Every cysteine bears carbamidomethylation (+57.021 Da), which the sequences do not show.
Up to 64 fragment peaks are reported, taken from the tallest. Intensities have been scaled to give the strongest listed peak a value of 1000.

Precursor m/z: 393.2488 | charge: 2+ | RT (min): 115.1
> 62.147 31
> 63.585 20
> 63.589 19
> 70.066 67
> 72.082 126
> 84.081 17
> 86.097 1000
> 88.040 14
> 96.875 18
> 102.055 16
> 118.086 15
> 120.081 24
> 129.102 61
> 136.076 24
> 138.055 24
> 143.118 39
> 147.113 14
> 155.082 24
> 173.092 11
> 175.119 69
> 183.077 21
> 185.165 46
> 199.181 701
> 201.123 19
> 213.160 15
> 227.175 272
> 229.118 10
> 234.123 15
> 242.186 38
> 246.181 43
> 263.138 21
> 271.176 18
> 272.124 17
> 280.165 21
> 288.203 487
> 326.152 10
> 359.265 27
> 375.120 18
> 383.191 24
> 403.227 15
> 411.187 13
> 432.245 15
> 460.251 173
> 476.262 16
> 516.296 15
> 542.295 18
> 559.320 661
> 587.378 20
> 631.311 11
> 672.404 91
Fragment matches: 175.119 is y1 +R | 288.203 is y2 +L | 403.227 is y3 +D | 460.251 is y4 +G | 559.320 is y5 +V | 280.165 is y5^2 | 672.404 is y6 +L | 227.175 is b2 +LL | 271.176 is y2-NH3 | 542.295 is y5-NH3 | 199.181 is a2 | 185.165 is int. LV-CO | 201.123 is int. DL-CO | 213.160 is int. LV | 229.118 is int. DL | 272.124 is int. VGD | 72.082 is V immonium | 86.097 is L/I immonium | 88.040 is D immonium
Candidates, best first:
- LLVGDLR (confidence 99%)
Elemental formula: C35H64N10O10
Calculated mass: 784.4807 Da
Error: +3.0 ppm
Backbone bonds with an ion: 6 of 6
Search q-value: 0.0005

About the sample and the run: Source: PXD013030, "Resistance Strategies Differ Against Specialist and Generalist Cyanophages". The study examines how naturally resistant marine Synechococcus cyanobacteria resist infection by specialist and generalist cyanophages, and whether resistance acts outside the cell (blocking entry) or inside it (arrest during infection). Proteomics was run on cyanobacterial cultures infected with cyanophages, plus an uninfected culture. Experimental condition: organism: Synechococcus; treatment: cyanophage infection. The peptides result from digestion with trypsin. Instrument and fragmentation method: Q Exactive, HCD.